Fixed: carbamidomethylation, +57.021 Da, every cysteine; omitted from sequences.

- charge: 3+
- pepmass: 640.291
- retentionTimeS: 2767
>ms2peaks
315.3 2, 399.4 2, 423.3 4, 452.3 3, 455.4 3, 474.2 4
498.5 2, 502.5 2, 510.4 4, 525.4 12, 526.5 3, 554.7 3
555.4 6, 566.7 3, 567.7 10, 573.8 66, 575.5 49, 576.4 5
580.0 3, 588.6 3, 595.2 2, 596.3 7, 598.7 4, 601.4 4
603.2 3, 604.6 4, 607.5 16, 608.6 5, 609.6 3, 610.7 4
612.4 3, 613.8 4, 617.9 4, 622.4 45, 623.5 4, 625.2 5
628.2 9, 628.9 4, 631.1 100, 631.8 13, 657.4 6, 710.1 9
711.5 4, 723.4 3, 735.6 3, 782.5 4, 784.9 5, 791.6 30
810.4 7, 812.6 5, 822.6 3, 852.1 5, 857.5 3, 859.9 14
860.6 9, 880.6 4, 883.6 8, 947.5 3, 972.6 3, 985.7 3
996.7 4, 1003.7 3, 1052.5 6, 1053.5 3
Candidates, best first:
  VTHYDQVEHSDGEAFGK (fairly high)
Formula: C83H119N23O30
Calculated monoisotopic mass: 1917.8493 Da
Intensity explained: 28%
Backbone bonds with an ion: 7 of 16
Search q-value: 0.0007
Organism: Staphylococcus aureus
Observed mass: 1917.851 Da
Fragment ions: y15-H2O³⁺ at 567.7 | y15³⁺ at 573.8 | y16³⁺ at 607.5 | y13²⁺ at 710.1 | y7 at 723.4 | y14²⁺ at 791.6 | y8 at 810.4 | y15²⁺ at 859.9 | y9 at 947.5 | b8 at 972.6

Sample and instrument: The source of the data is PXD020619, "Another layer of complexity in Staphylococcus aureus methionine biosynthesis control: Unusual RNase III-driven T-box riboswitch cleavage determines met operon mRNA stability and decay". Biological source: Staphylococcus aureus subsp. aureus str. Newman. The protease used was trypsin. Fragmentation method: CID. Fragment m/z values are accurate only to about 0.5.